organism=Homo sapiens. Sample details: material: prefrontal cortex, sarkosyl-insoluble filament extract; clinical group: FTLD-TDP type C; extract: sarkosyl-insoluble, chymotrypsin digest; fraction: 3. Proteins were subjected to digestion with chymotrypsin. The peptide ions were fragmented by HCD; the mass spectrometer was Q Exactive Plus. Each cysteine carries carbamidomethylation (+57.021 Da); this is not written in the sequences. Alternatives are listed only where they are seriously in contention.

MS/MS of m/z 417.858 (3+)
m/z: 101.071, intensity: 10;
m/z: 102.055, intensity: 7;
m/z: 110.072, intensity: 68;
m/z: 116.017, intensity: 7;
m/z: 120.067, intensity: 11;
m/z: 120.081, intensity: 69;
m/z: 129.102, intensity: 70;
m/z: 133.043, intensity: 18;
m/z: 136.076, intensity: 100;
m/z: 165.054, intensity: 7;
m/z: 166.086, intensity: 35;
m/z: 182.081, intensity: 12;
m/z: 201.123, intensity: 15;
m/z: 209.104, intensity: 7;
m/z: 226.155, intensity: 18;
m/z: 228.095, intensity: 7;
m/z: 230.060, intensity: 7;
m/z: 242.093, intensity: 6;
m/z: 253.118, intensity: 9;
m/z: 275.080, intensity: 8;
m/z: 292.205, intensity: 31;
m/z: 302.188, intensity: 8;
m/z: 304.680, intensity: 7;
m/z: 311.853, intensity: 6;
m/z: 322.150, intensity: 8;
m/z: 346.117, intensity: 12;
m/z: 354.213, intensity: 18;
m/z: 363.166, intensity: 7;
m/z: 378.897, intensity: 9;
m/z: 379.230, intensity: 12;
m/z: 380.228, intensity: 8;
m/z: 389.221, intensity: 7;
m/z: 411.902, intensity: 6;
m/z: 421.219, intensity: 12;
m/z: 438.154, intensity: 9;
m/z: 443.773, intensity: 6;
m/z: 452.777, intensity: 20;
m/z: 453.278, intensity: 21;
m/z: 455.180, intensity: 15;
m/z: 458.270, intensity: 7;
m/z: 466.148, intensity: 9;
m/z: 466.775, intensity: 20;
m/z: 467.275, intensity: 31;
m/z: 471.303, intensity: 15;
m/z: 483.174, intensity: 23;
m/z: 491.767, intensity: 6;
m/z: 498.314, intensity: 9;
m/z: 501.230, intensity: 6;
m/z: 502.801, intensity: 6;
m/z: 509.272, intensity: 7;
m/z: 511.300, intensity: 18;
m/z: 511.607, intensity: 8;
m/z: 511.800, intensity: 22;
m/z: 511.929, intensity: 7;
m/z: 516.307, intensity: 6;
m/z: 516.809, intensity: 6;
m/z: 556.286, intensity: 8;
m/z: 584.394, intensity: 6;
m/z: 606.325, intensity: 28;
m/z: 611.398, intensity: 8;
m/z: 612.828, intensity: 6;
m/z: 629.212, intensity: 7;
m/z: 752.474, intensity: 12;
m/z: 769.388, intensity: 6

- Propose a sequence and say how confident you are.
  CNAHYPKQSF (confident, 99%)

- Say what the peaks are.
  136.076 -> Imm-Y; 120.081 -> Imm-F; 110.072 -> Imm-H; 166.086 -> y1; 606.325 -> y5; 483.174 -> b4; 133.043 -> a1; 354.213 -> int PKQ; 226.155 -> int PK; 455.180 -> a4; 346.117 -> b3; 101.071 -> Imm-Q; 253.118 -> y2; 466.148 -> b4-NH3; 275.080 -> b2; 209.104 -> int AH; 509.272 -> y4; 389.221 -> int YPK; 629.212 -> b5-NH3; 363.166 -> y3-H2O; 242.093 -> b4^2; 769.388 -> y6

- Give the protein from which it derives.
  LIM and SH3 domain protein 1 (LASP1, Q14847), residues 53 to 62 (shared; other genes: 1).